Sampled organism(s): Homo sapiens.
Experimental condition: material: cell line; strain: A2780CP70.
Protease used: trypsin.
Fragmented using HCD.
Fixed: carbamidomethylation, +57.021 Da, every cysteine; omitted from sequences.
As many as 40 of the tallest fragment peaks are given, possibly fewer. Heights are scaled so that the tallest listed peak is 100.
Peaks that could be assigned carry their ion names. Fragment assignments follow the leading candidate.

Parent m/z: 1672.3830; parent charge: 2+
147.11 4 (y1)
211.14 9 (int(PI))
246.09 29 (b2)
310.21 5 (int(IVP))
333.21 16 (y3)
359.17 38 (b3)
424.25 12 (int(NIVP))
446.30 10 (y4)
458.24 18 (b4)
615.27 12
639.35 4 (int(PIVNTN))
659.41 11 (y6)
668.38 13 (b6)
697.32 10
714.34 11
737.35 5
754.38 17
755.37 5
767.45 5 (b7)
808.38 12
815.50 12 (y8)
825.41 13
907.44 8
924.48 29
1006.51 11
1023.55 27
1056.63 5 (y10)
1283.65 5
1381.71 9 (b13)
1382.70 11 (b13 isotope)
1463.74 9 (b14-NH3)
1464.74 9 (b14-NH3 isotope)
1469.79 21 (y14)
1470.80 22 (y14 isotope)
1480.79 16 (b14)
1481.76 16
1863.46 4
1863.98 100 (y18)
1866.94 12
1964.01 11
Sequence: MNIVPIVNTNDAVVPPAEPNSDLQGVNVISVK [fairly confident]
Modifications: none | Theoretical neutral mass: 3342.7493 Da | Share of listed intensity explained: 65% | Cleavages seen: 14 of 31 | Protein: Delta-1-pyrroline-5-carboxylate synthase (ALDH18A1, P54886) | Residues: 213-244 | Species: Homo sapiens